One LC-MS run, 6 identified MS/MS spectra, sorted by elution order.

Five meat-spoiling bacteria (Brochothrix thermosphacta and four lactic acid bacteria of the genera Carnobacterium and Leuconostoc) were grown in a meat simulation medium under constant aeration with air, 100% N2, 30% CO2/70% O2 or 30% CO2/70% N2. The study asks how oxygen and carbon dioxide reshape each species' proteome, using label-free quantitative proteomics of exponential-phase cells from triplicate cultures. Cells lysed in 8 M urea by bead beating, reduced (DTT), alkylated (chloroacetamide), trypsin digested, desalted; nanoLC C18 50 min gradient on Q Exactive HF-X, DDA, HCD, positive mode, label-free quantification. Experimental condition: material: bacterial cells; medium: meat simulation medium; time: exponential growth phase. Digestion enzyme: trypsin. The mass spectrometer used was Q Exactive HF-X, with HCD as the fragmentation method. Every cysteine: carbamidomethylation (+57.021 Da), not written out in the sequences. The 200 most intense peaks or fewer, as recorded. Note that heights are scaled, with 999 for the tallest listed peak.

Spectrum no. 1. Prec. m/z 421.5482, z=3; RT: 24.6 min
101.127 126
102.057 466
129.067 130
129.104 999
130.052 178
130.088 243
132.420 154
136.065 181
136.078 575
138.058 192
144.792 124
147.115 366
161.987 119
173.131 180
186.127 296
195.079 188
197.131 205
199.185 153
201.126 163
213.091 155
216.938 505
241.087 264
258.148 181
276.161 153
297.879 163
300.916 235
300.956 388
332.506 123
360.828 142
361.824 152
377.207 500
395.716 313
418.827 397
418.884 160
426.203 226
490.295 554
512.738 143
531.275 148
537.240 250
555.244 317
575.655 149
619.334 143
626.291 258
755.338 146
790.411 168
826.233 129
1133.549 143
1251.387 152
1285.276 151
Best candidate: EEGKEAELTEK
Confidence: 99%
Theoretical neutral mass: 1261.6038 Da; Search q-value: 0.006
Peaks accounted for: 102.06 a1+ | 129.10 y1-H2O+ | 130.09 y1-NH3+ | 147.12 y1+ | 241.09 b2-H2O+ | 258.15 y2-H2O+ | 276.16 y2+ | 377.21 y3+ | 426.20 b4-H2O+ | 490.30 y4+ | 555.24 b5-H2O+ | 619.33 y5+ | 626.29 b6-H2O+ | 755.34 b7-H2O+ | 1133.55 y10+

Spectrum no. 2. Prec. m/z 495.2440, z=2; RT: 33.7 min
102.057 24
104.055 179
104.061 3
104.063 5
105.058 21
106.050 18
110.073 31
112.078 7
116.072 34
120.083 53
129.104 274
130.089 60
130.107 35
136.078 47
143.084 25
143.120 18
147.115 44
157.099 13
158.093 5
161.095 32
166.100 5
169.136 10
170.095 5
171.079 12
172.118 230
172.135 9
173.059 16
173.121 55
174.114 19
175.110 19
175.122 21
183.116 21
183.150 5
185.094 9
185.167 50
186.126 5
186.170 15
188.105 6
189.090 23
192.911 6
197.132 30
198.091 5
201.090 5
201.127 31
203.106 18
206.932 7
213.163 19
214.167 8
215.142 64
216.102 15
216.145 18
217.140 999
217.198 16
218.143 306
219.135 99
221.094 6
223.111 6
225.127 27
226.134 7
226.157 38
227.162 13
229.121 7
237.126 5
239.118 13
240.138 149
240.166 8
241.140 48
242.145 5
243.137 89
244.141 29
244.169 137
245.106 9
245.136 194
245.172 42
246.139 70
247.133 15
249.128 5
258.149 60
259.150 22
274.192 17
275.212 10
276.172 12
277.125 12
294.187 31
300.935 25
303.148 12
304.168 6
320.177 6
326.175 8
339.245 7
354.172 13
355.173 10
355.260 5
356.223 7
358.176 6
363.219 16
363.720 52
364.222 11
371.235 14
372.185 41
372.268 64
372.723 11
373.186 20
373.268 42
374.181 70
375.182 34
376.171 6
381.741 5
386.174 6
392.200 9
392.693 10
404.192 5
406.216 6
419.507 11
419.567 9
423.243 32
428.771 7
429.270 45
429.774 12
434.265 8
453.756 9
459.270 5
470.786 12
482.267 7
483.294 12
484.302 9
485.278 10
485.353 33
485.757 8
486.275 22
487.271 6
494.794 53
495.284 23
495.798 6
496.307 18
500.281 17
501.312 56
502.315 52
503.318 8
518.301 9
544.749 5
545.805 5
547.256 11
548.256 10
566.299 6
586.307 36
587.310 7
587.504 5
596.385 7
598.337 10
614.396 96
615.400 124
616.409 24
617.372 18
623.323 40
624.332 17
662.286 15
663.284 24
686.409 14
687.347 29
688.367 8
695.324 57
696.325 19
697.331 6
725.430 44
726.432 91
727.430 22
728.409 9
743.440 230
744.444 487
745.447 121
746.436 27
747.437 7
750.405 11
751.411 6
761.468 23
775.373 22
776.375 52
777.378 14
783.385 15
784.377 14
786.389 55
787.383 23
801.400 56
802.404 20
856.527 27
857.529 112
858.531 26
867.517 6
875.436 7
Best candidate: STNTYFTR
Confidence: 90%
Theoretical neutral mass: 988.4614 Da; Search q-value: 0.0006
Peaks accounted for: 120.08 imm F | 136.08 imm Y | 158.09 y1-NH3+ | 161.10 a2+ | 171.08 b2-H2O+ | 175.12 y1+ | 189.09 b2+ | 276.17 y2+ | 386.17 b4-H2O+ | 392.20 y6-H2O++ | 392.69 y6-NH3++ | 406.22 y3-NH3+ | 423.24 y3+ | 586.31 y4+ | 587.31 y4+ isotope | 687.35 y5+ | 783.39 y6-H2O+ | 784.38 y6-NH3+ | 801.40 y6+ | 802.40 y6+ isotope
Probably mixed in: MIEIEKPK, charge 2, m/z 494.29; its peaks: 147.12 y1+ | 244.17 y2+ | 245.14 b2+ | 372.27 y3+ | 374.18 b3+ | 501.31 y4+ | 614.40 y5+ | 743.44 y6+ | 856.53 y7+

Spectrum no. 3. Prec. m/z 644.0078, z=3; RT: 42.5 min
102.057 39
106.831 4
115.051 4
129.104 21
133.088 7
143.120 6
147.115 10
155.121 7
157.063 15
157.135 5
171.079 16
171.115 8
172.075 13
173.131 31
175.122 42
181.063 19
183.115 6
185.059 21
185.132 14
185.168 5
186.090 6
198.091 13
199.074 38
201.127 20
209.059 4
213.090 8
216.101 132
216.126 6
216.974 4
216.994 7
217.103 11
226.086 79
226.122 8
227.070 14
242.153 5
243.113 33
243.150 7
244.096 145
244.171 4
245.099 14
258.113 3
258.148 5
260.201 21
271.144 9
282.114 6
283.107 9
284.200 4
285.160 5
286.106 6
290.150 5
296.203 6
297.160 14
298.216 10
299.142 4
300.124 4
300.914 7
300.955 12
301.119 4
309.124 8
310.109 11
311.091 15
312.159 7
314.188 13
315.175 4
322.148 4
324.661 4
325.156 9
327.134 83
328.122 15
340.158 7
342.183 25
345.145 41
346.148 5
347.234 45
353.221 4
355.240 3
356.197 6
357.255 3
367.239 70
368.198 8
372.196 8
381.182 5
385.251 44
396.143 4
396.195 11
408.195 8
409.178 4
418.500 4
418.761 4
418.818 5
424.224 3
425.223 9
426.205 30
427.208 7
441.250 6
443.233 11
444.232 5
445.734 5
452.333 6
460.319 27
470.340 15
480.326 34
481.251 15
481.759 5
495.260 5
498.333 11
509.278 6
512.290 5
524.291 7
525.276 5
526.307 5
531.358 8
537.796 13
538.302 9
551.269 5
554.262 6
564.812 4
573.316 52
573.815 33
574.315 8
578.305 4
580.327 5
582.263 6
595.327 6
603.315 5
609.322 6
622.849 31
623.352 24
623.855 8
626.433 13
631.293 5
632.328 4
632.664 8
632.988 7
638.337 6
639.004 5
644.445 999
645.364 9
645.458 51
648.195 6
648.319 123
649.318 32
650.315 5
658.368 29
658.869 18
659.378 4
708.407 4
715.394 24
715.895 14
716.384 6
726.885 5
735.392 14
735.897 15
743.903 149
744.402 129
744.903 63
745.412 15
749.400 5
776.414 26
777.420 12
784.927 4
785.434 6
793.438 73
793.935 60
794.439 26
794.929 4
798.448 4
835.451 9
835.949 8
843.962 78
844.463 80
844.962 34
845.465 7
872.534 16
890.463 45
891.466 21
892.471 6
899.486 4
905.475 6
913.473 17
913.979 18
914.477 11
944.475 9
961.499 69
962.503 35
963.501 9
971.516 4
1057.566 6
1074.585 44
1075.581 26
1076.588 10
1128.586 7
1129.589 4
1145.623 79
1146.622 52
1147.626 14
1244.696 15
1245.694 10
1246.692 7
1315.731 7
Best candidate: NETVGNAVALANKPNFDR
Confidence: 99%
Theoretical neutral mass: 1928.9704 Da; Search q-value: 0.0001
Peaks accounted for: 102.06 imm E | 143.12 internal-AV-CO | 157.14 internal-AL-CO | 171.12 internal-AV | 172.08 internal-GN | 173.13 internal-TV-CO | 175.12 y1+ | 183.12 internal-TV-H2O | 185.13 internal-AL | 186.09 internal-NA | 201.13 internal-TV | 216.10 a2+ | 226.09 b2-H2O+ | 227.07 b2-NH3+ | 242.15 internal-AVA | 243.11 internal-GNA | 243.15 internal-NK | 244.10 b2+ | 245.10 b2+ isotope | 258.15 internal-TVG | 271.14 internal-VGN | 284.20 internal-VAL | 285.16 internal-NAV | 290.15 y2+ | 314.19 internal-ANK | 324.66 y5++ | 327.13 b3-H2O+ | 328.12 b3-NH3+ | 342.18 internal-VGNA | 345.15 b3+ | 346.15 b3+ isotope | 355.24 internal-AVAL | 356.20 internal-NAVA | 372.20 internal-TVGN | 426.21 b4-H2O+ | 427.21 b4-H2O+ isotope | 445.73 y7++ | 481.25 y8++ | 537.80 y9++ | 538.30 y9++ isotope | 551.27 y4+ | 573.32 y10++ | 573.82 y10++ isotope | 574.32 y10++ 2nd isotope | 622.85 y11++ | 623.35 y11++ isotope | 623.86 y11++ 2nd isotope | 631.29 y5-NH3+ | 638.34 precursor-NH3+++ | 648.32 y5+ | 649.32 y5+ isotope | 658.37 y12++ | 658.87 y12++ isotope | 715.39 y13++ | 715.90 y13++ isotope | 735.39 y14-NH3++ | 735.90 y14-NH3++ isotope | 743.90 y14++ | 744.40 y14++ isotope | 744.90 y14++ 2nd isotope | 776.41 y6+ | 777.42 y6+ isotope | 784.93 y15-NH3++ | 785.43 y15-NH3++ isotope | 793.44 y15++ | 793.94 y15++ isotope | 794.44 y15++ 2nd isotope | 835.45 y16-NH3++ | 835.95 y16-NH3++ isotope | 843.96 y16++ | 844.46 y16++ isotope | 844.96 y16++ 2nd isotope | 845.47 y16++ 3rd isotope | 890.46 y7+ | 891.47 y7+ isotope | 892.47 y7+ 2nd isotope | 899.49 y17-H2O++ | 944.48 y8-NH3+ | 961.50 y8+ | 962.50 y8+ isotope | 963.50 y8+ 2nd isotope | 1057.57 y9-NH3+ | 1074.59 y9+ | 1075.58 y9+ isotope | 1076.59 y9+ 2nd isotope | 1128.59 y10-NH3+ | 1129.59 y10-NH3+ isotope | 1145.62 y10+ | 1146.62 y10+ isotope | 1147.63 y10+ 2nd isotope | 1244.70 y11+ | 1245.69 y11+ isotope | 1246.69 y11+ 2nd isotope | 1315.73 y12+

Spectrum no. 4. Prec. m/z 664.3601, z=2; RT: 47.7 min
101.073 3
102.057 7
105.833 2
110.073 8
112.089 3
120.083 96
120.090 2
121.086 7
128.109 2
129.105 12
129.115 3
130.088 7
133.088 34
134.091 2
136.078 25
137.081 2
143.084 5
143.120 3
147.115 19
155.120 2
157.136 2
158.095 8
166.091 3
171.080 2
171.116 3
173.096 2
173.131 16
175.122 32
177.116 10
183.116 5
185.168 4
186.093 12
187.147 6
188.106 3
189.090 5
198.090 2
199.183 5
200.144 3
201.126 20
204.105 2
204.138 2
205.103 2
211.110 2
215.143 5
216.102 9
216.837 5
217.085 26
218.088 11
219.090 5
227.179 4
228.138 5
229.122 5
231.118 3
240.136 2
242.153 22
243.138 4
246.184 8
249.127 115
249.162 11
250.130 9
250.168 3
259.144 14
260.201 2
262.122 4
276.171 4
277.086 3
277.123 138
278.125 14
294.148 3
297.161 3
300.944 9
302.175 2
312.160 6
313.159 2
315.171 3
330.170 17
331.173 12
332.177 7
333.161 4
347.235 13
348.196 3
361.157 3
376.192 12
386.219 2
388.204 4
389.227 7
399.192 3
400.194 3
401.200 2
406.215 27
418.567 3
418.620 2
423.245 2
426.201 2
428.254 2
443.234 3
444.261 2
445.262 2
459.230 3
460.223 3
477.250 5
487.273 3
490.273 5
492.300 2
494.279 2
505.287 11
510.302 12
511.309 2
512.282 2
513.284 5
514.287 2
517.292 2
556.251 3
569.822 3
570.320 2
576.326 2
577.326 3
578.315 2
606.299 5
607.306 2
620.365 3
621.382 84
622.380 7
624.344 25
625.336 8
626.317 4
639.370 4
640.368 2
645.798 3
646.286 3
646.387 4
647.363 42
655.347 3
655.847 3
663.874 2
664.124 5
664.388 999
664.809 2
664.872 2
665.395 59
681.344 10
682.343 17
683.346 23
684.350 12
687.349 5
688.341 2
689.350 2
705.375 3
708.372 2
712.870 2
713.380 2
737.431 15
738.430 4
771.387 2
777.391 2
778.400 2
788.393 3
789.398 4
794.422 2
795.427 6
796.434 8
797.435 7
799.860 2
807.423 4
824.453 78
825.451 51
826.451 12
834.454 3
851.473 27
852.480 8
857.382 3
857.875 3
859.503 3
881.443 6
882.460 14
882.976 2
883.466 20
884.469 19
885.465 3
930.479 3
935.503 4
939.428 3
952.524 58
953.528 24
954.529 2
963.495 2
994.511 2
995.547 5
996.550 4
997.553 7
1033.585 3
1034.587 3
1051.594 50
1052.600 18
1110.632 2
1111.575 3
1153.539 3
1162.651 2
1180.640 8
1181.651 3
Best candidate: FEVTNLNYTVK
Confidence: 99%
Theoretical neutral mass: 1326.6820 Da; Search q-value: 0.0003
Peaks accounted for: 102.06 imm E | 120.08 imm F | 121.09 imm F isotope | 129.11 y1-H2O+ | 130.09 y1-NH3+ | 136.08 imm Y | 137.08 imm Y isotope | 147.12 y1+ | 173.13 internal-VT-CO | 183.12 internal-VT-H2O | 188.11 internal-TN-CO | 198.09 internal-TN-H2O | 200.14 internal-NL-CO | 201.13 internal-VT | 211.11 internal-EV-H2O | 216.10 internal-TN | 228.14 internal-NL | 229.12 internal-EV | 246.18 y2+ | 249.13 a2+ | 250.13 a2+ isotope | 277.12 b2+ | 278.13 b2+ isotope | 297.16 internal-VTN-H2O | 312.16 internal-EVT-H2O | 315.17 internal-VTN | 330.17 internal-EVT | 347.24 y3+ | 348.20 a3+ | 376.19 b3+ | 428.25 internal-VTNL | 443.23 internal-TNLN | 459.23 b4-H2O+ | 510.30 y4+ | 511.31 y4+ isotope | 517.29 y9-H2O++ | 624.34 y5+ | 655.35 precursor-H2O++ | 655.85 precursor-H2O++ isotope | 687.35 b6-NH3+ | 737.43 y6+ | 738.43 y6+ isotope | 834.45 y7-NH3+ | 851.47 y7+ | 852.48 y7+ isotope | 935.50 y8-NH3+ | 952.52 y8+ | 953.53 y8+ isotope | 954.53 y8+ 2nd isotope | 1033.59 y9-H2O+ | 1034.59 y9-H2O+ isotope | 1051.59 y9+ | 1052.60 y9+ isotope | 1180.64 y10+ | 1181.65 y10+ isotope

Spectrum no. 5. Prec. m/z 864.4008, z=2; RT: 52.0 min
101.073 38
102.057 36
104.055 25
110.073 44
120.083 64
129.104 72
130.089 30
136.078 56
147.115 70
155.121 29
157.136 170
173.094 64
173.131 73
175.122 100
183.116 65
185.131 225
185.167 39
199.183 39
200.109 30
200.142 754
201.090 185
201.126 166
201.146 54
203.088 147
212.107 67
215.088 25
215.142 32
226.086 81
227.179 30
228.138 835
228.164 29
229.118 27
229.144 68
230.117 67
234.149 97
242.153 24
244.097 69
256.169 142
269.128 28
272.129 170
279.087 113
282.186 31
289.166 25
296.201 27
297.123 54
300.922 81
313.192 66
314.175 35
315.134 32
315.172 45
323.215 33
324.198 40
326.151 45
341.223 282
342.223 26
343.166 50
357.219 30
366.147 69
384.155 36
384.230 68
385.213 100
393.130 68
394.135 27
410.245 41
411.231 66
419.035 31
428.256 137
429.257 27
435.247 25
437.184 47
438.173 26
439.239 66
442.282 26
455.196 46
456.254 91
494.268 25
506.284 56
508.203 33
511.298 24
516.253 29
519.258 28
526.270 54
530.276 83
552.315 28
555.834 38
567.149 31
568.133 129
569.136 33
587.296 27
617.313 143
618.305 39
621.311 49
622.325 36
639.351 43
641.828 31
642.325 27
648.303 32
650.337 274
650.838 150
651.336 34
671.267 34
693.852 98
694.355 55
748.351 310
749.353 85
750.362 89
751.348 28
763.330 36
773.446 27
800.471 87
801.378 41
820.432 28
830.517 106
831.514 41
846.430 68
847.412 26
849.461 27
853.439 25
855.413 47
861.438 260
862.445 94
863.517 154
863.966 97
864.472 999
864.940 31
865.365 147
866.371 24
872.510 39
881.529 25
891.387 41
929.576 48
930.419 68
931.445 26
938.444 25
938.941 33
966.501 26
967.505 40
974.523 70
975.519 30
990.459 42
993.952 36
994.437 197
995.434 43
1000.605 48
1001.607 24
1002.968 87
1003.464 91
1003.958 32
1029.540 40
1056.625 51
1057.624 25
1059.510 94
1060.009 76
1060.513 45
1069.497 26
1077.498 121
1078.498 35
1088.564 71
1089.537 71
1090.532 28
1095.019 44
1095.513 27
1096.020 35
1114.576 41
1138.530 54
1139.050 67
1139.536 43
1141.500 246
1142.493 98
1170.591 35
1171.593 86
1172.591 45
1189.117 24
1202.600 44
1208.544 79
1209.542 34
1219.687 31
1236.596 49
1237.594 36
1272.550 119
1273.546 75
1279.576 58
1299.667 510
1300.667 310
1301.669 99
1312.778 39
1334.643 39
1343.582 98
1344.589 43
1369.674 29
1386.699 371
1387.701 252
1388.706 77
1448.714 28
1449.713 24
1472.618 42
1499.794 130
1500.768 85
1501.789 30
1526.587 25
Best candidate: ALAEAMFEDEDAM[Oxidation]IR
Confidence: 90%
Theoretical neutral mass: 1726.7542 Da; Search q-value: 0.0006
Peaks accounted for: 102.06 imm E | 104.06 imm M | 120.08 imm F | 157.14 a2+ | 175.12 y1+ | 185.13 b2+ | 256.17 b3+ | 357.22 a4+ | 385.21 b4+ | 428.26 a5+ | 429.26 a5+ isotope | 435.25 y3+ | 442.28 y4-CH4SO+ | 456.25 b5+ | 506.28 y4+ | 587.30 b6+ | 621.31 y5+ | 750.36 y6+ | 763.33 y13-H2O++ | 994.44 y8+ | 995.43 y8+ isotope | 1077.50 y9-CH4SO+ | 1078.50 y9-CH4SO+ isotope | 1141.50 y9+ | 1142.49 y9+ isotope | 1208.54 y10-CH4SO+ | 1209.54 y10-CH4SO+ isotope | 1272.55 y10+ | 1273.55 y10+ isotope | 1279.58 y11-CH4SO+ | 1343.58 y11+ | 1344.59 y11+ isotope | 1472.62 y12+

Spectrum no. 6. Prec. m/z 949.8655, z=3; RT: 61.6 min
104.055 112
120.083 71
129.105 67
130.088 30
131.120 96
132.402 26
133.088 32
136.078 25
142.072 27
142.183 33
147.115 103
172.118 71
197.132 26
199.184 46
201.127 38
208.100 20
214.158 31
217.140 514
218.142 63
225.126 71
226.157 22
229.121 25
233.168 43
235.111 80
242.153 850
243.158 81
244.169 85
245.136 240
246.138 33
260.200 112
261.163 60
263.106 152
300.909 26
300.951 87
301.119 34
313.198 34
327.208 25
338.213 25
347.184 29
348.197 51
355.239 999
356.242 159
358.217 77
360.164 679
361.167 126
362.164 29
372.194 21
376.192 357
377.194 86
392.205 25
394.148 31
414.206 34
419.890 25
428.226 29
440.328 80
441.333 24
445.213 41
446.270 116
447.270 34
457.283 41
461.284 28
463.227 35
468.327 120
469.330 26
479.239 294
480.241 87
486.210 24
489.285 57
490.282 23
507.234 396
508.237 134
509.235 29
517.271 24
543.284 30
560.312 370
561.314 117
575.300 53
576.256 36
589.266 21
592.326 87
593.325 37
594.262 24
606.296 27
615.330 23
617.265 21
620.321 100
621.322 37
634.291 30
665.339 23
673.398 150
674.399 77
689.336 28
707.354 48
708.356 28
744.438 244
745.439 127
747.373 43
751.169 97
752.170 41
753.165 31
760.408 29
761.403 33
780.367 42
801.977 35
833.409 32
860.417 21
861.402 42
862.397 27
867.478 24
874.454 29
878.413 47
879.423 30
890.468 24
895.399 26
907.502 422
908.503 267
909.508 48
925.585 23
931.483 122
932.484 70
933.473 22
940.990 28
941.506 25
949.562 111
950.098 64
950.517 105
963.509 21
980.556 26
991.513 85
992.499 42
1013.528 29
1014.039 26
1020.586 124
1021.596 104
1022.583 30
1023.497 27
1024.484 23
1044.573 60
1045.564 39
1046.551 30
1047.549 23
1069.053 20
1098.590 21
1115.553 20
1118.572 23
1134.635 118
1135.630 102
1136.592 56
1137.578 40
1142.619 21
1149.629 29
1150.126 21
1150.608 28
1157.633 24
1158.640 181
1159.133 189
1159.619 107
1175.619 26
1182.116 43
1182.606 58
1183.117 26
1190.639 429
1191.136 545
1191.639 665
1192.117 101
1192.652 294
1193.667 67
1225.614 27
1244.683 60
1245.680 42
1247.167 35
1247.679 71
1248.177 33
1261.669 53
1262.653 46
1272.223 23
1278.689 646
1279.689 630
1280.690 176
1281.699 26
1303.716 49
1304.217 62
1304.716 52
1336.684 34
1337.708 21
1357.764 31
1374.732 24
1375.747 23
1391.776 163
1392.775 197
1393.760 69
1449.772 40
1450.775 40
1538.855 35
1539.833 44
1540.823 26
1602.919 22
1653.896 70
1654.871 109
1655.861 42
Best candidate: LQLIPSGIFYDDKLSIIGNGM[Oxidation]VVNPK
Confidence: 99%
Theoretical neutral mass: 2846.5252 Da; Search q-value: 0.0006
Peaks accounted for: 104.06 imm M | 120.08 imm F | 129.11 y1-H2O+ | 130.09 y1-NH3+ | 136.08 imm Y | 147.12 y1+ | 214.16 a2+ | 225.13 b2-NH3+ | 226.16 y2-H2O+ | 242.15 b2+ | 243.16 b2+ isotope | 244.17 y2+ | 338.21 b3-NH3+ | 355.24 b3+ | 356.24 b3+ isotope | 358.22 y3+ | 372.19 y7-NH3++ | 440.33 a4+ | 441.33 a4+ isotope | 457.28 y4+ | 468.33 b4+ | 469.33 b4+ isotope | 665.34 internal-PSGIFY | 760.41 y7+ | 867.48 y9-CH4SO+ | 874.45 y8+ | 931.48 y9+ | 932.48 y9+ isotope | 1013.53 y18++ | 1044.57 b19++ | 1098.59 y20++ | 1157.63 y11+ | 1182.12 y22-NH3++ | 1190.64 y22++ | 1191.14 y22++ isotope | 1191.64 y22++ 2nd isotope | 1244.68 y12+ | 1245.68 y12+ isotope | 1247.17 y23++ | 1247.68 b11+ | 1303.72 y24++ | 1304.22 y24++ isotope | 1304.72 y24++ 2nd isotope | 1357.76 y13+